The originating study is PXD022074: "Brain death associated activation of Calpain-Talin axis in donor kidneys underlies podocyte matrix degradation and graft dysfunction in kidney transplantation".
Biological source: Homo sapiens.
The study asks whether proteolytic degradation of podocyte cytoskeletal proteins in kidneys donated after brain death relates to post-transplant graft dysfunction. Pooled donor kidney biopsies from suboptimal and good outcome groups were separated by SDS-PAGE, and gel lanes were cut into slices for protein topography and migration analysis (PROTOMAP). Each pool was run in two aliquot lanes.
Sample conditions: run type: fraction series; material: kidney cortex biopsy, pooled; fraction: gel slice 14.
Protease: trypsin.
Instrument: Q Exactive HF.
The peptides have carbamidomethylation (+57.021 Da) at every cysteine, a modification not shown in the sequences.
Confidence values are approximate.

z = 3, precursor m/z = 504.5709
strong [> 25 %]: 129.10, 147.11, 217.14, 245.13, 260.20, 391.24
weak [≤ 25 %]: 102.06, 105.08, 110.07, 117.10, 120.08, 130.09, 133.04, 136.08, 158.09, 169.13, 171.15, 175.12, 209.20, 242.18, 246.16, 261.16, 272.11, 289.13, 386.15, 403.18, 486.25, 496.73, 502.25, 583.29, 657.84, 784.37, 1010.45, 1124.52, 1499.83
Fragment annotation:
- y_1, 147.11
- y_2, 260.20
- y_4, 583.29
- y_6, 784.37
- b_4, 502.25
- y_1-H2O, 129.10
- y_1-NH3, 130.09
- y_2-H2O, 242.18
- y_8-H2O++, 496.73
- int. CK, 289.13
- int. CKN, 403.18
- imm(E), 102.06
- imm(C(cam)), 133.04
- imm(Y), 136.08
Top hit: VCKNPESNYCLK
Confidence in the match: 0.99
Also possible: none
PTMs: only the fixed ones | Chemical formula: C63H102N18O21S2 | Monoisotopic mass: 1510.6908 Da | Share of listed intensity explained: 58% | Bonds covered: 5 of 11 | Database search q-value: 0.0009 | Protein: All-trans-retinol dehydrogenase [NAD(+)] ADH1B (ADH1B, P00325) | Organism: Homo sapiens